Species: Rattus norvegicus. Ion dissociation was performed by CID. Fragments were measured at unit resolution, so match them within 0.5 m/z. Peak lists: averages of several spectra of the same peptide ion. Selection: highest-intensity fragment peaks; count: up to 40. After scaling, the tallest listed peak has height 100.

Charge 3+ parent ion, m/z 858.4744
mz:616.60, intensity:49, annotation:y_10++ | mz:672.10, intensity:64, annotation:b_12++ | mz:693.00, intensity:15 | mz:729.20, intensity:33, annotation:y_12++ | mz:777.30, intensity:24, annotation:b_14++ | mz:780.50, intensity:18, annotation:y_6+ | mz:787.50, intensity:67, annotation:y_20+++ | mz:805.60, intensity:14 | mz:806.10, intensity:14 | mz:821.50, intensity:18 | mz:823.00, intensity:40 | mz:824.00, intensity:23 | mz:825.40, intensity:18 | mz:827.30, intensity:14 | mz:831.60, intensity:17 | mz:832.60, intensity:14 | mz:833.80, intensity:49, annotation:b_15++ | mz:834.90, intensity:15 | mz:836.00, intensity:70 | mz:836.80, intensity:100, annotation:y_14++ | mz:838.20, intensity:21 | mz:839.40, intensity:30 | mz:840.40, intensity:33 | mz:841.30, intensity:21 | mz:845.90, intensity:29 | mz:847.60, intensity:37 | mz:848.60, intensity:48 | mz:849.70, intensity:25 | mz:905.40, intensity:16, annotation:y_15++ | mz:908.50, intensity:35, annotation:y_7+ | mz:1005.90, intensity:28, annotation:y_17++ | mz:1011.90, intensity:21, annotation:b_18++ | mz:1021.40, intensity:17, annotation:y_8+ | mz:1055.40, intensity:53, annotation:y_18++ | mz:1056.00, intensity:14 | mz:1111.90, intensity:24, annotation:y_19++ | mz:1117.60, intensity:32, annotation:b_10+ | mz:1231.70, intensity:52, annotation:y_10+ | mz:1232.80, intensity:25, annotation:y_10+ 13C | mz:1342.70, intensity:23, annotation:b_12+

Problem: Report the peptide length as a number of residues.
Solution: The peptide is 22 residues long.

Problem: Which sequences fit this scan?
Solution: ITHIVSIHESPQPLLQDITYLR [confident, 99%]

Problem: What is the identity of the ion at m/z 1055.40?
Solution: mz=1055.40; ion=y_18++; description=the last 18 residues (VSIHESPQPLLQDITYLR), charge 2+

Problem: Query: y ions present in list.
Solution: y6, y7, y8, y10, y12, y14, y15, y17, y18, y19 and y20.

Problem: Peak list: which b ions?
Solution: b10, b12, b14, b15 and b18.